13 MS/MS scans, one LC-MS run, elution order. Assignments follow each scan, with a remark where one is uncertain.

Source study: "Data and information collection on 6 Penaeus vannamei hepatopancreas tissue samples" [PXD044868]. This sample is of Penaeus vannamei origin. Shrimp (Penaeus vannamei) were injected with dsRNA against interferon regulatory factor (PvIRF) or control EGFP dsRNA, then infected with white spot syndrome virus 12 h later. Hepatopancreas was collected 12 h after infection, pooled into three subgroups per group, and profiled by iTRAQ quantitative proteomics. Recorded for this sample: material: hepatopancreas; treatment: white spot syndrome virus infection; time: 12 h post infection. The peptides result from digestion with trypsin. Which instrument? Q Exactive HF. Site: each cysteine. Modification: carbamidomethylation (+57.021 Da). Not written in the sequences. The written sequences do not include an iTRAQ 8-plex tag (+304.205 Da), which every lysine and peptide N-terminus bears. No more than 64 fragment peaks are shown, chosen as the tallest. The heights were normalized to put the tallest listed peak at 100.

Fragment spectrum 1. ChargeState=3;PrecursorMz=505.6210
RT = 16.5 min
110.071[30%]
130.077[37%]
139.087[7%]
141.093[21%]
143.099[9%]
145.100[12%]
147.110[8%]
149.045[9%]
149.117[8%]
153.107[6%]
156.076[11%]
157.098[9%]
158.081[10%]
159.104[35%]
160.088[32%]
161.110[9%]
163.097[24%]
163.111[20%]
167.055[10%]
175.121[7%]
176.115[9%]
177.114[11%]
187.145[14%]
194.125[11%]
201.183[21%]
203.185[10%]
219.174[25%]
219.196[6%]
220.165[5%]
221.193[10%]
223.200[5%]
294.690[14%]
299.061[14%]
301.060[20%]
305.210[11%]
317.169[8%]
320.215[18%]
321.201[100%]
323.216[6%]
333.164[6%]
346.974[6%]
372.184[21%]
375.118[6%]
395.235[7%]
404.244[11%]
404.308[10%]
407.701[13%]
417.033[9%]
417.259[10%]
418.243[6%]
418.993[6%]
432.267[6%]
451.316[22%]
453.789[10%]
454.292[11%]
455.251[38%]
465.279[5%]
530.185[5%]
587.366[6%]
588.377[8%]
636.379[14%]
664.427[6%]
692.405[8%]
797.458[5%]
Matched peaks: y1 (451.316); y2 (588.377); y2(2+) (294.690); b4(2+) (372.184); b5(2+) (407.701); immonium H (110.071); tag ion (305.210)
Candidate: GEHDALHK
Certainty: low
Neutral mass: 1513.841 Da

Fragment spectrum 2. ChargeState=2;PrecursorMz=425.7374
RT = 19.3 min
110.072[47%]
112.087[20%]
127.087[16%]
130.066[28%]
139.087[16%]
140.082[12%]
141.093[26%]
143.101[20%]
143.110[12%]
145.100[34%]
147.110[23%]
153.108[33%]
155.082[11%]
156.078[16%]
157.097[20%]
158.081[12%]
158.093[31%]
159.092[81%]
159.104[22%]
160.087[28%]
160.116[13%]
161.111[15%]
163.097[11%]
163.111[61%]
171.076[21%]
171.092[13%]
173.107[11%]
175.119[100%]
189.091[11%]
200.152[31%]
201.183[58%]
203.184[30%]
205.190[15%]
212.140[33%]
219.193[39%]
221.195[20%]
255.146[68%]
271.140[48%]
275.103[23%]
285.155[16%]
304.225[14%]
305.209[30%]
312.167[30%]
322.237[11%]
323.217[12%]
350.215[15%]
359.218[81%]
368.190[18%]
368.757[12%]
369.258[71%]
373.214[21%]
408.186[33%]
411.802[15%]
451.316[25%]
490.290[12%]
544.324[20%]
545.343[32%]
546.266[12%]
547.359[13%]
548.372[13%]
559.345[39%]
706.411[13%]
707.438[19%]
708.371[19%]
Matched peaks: no assignments
Candidate: not identified
Neutral mass: 849.460 Da

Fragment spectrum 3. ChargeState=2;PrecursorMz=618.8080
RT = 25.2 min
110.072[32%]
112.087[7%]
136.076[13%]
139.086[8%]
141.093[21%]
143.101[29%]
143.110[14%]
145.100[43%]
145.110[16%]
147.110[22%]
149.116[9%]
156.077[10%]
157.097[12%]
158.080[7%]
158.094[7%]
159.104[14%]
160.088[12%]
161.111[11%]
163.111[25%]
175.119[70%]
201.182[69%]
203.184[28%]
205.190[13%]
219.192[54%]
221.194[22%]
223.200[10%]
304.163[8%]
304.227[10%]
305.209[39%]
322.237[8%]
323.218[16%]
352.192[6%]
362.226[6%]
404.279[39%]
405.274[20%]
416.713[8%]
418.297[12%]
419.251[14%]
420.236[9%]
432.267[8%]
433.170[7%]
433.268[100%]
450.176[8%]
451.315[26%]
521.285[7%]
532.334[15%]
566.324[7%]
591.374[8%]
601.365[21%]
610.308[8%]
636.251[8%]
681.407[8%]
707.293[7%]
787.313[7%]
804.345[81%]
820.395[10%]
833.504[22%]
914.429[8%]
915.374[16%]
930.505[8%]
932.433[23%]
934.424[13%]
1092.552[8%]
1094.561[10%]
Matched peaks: y1 (175.119); y3 (450.176); y4 (636.251); y5 (707.293); y6 (804.345); b1 (433.268); b3 (601.365); y1-NH3 (158.094); y6-NH3 (787.313); a1 (405.274); immonium R-NH3 (112.087)
Candidate: QPAWCDR
Certainty: moderate
Neutral mass: 1235.601 Da

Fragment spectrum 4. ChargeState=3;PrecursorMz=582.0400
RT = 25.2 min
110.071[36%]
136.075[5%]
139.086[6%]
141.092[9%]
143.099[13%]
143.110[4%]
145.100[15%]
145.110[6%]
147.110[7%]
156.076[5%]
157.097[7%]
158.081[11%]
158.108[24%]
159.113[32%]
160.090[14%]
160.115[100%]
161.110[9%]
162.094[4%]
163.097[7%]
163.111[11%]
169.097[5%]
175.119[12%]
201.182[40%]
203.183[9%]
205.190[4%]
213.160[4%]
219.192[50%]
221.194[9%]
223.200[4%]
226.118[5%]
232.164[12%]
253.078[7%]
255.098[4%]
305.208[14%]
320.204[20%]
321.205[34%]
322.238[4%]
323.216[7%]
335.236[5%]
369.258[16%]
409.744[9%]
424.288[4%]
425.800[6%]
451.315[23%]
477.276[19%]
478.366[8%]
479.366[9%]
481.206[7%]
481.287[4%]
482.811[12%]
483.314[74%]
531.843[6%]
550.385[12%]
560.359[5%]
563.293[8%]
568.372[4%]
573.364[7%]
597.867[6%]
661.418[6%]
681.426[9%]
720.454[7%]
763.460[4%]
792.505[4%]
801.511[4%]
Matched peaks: y1 (451.315); y2 (550.385); y4 (792.505); b1(2+) (369.258); b6(2+) (597.867); y3-H2O (661.418); tag ion (305.208)
Candidate: KASGIEVK
Certainty: low
Neutral mass: 1743.098 Da

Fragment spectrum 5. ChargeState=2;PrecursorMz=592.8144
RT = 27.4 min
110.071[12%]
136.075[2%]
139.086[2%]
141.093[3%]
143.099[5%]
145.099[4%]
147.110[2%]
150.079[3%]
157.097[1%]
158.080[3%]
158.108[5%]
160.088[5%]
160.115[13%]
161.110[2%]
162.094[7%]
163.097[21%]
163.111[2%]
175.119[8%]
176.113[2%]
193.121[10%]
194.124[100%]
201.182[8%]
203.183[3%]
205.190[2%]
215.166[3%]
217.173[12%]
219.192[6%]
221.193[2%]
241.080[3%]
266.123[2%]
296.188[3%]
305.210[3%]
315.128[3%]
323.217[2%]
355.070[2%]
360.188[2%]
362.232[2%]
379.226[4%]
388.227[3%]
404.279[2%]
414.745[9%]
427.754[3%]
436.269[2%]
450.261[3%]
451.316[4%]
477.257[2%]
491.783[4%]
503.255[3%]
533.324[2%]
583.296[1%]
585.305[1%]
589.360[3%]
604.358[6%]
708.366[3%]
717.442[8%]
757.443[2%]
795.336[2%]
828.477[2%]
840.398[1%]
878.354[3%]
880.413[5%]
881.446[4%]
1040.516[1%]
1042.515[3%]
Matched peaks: y1 (175.119); y6 (708.366); b1 (362.232); b2 (477.257); b5 (840.398); tag ion (305.210)
Candidate: GDFSEAVR
Certainty: low
Neutral mass: 1183.614 Da

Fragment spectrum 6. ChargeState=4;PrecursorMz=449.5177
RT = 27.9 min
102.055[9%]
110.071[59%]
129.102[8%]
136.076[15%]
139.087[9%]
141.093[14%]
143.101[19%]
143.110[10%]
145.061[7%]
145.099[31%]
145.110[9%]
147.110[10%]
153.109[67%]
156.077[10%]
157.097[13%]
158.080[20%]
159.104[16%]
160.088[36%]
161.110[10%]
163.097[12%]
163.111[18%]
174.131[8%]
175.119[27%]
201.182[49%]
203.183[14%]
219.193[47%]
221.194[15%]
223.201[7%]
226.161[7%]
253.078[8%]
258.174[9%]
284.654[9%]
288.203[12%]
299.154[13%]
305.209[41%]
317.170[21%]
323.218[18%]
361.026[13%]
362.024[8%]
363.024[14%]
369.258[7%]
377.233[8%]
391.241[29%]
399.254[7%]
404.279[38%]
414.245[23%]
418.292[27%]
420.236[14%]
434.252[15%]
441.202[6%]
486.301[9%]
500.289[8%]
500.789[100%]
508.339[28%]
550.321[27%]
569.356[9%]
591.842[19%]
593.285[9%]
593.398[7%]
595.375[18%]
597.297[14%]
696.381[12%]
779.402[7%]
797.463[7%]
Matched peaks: y1(2+) (226.161); y2 (508.339); y3 (595.375); y10(2+) (696.381); b1 (404.279); b6(2+) (500.789); b7(2+) (550.321); b8-H2O(2+) (591.842); PLRDD internal (597.297); tag ion (305.209)
Candidate: VPLRDDVTSGK
Certainty: moderate
Neutral mass: 1794.042 Da

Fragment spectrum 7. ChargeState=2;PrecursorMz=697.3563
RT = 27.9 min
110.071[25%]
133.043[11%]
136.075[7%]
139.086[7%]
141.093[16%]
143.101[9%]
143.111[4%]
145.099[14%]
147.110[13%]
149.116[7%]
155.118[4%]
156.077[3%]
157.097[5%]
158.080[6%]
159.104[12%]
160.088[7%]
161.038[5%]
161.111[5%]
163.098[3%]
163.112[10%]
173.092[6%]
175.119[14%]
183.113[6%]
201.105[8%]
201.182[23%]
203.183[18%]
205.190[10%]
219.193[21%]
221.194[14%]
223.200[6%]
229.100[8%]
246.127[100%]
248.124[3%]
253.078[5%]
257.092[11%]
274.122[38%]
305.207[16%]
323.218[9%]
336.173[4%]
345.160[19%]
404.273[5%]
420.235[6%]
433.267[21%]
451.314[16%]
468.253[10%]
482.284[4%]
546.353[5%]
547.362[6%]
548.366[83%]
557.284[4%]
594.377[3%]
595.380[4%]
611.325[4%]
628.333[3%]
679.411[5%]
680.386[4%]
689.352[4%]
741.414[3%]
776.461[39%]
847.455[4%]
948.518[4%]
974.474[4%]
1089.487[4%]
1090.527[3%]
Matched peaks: no assignments
Candidate: none found
Neutral mass: 1392.698 Da

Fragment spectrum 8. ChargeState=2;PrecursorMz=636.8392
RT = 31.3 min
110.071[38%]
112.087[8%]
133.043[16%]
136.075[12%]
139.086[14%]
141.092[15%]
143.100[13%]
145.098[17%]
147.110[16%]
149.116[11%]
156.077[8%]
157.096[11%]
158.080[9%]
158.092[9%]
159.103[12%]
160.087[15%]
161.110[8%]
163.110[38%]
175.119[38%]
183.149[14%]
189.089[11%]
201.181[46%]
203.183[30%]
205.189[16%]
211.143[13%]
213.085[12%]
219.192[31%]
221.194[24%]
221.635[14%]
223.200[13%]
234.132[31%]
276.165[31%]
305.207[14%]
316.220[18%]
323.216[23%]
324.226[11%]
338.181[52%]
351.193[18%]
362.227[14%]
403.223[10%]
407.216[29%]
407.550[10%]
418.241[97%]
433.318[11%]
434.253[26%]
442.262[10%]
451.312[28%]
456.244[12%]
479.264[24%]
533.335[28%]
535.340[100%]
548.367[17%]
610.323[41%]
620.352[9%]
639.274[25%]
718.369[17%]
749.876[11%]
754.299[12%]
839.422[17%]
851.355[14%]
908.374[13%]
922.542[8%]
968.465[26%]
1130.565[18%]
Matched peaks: y1 (175.119); y2 (276.165); y7 (839.422); b1 (434.253); b3 (620.352); y1-NH3 (158.092); immonium R-NH3 (112.087)
Candidate: ESVFTETR
Certainty: low
Neutral mass: 1271.664 Da

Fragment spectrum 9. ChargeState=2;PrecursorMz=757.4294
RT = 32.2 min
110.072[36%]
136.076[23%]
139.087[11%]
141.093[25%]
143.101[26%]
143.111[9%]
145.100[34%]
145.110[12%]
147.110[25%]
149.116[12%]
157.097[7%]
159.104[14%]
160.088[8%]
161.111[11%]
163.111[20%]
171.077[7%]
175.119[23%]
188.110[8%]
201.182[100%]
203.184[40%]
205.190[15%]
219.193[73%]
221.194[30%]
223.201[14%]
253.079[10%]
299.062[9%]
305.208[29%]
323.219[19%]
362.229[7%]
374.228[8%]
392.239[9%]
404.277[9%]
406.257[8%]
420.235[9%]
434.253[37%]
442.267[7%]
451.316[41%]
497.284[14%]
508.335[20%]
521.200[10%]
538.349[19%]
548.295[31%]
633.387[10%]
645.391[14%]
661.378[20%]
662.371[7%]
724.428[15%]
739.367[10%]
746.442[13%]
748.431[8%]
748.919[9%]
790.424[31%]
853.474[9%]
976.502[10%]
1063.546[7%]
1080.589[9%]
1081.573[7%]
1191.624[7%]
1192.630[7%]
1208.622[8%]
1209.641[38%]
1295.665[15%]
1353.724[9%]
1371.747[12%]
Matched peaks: y1 (451.316); y2 (538.349); y3 (724.428); y4 (853.474); y6 (1080.589); b1 (434.253); b2 (548.295); b3 (661.378); b4 (790.424); b5 (976.502); b6 (1063.546); a1 (406.257); a3 (633.387); precursor-H2O(2+) (748.431); precursor-NH3(2+) (748.919)
Candidate: ENIEWSK
Certainty: high
Elemental formula: C54[13C]14H108N16[15N]2O20 | Mass error: +3.0 ppm | Neutral mass: 1512.844 Da | Stretches of unproven order: none

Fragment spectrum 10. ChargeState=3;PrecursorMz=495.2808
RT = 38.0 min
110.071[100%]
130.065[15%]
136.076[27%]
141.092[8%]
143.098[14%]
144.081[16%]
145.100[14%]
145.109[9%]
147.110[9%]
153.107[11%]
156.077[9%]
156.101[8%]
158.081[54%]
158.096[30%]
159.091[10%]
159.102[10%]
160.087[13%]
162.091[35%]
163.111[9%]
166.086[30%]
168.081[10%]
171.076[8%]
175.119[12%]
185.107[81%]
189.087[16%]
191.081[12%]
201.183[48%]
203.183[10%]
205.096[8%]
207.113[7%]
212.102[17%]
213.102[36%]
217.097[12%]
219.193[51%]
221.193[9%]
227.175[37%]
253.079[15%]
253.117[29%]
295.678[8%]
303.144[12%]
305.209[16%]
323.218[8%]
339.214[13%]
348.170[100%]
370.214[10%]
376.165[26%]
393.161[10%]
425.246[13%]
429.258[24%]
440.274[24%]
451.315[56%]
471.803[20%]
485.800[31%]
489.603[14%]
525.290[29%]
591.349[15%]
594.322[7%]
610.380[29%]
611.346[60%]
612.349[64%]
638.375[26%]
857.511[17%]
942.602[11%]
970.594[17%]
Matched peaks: no assignments
Candidate: no peptide assigned
Neutral mass: 1482.821 Da

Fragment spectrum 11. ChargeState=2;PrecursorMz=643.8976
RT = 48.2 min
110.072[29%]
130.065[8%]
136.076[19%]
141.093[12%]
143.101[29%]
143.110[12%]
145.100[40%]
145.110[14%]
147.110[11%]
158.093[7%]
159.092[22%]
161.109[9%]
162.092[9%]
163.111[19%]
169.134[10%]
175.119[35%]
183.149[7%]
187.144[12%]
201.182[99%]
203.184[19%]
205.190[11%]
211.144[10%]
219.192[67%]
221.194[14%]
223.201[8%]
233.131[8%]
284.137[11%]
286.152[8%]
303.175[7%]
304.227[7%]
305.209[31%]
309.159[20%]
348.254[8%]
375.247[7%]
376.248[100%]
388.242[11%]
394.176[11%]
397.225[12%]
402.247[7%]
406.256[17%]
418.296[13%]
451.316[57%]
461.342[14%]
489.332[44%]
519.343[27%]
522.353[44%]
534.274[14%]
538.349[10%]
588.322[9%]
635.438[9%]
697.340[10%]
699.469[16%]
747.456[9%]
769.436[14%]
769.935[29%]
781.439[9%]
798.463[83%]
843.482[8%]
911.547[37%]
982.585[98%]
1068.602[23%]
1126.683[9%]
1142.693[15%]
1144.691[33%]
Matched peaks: y1 (175.119); y3 (303.175); y4 (402.247); y5 (588.322); y7 (798.463); y8 (911.547); b1 (376.248); b2 (489.332); b4 (699.469); y1-NH3 (158.093); y3-NH3 (286.152); y7-NH3 (781.439); a1 (348.254); a2 (461.342); PLW internal (397.225); immonium W (159.092); tag ion (305.209)
Candidate: ALPLWVGAR
Certainty: high
Elemental formula: C54[13C]7H99N16[15N]O13 | Mass error: -0.5 ppm | Neutral mass: 1285.781 Da | Stretches of unproven order: P3-L4, G7-A8

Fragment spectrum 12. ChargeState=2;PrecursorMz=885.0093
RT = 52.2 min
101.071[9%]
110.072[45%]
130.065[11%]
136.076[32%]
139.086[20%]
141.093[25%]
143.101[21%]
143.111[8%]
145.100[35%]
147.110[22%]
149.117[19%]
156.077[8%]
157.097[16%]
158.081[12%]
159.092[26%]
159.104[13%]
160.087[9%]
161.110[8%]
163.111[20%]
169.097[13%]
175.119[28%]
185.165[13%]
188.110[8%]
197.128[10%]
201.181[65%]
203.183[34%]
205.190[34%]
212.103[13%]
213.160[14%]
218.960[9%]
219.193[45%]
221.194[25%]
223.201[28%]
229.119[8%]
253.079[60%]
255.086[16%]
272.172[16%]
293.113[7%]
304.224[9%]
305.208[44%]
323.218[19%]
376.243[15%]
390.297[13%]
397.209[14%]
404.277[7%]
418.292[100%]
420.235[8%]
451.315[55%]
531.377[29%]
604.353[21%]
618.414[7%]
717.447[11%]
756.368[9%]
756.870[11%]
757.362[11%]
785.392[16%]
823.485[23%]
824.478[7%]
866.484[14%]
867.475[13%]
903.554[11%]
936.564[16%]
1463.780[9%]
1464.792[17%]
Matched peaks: y1 (451.315); y4 (866.484); b1 (418.292); b2 (531.377); b3 (618.414); b6 (903.554); a1 (390.297); immonium W (159.092)
Candidate: LLSGLDWNDK
Certainty: low
Neutral mass: 1768.004 Da

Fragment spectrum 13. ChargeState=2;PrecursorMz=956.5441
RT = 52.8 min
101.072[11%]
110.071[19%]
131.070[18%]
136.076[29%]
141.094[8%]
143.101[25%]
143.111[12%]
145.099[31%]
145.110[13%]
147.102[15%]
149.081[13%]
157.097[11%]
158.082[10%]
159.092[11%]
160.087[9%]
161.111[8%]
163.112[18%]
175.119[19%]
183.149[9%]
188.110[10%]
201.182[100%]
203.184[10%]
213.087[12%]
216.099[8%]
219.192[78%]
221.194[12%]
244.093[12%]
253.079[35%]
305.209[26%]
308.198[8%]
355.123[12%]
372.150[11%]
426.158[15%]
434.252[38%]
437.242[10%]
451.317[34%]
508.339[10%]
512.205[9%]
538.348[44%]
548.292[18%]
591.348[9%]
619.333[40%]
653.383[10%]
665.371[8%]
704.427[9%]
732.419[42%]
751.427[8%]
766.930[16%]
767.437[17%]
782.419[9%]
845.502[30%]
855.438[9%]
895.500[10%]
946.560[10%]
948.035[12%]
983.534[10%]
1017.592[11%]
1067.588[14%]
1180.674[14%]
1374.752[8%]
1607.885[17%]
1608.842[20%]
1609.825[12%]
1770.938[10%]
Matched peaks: y1 (175.119); y7 (895.500); y9 (1067.588); y10 (1180.674); b2 (548.292); b3 (619.333); b4 (732.419); b5 (845.502); b6 (946.560); b7 (1017.592); a3 (591.348); a4 (704.427); precursor-NH3(2+) (948.035); immonium Q (101.072); immonium H (110.071)
Candidate: QDALITALQHARDR
Certainty: low
Neutral mass: 1911.074 Da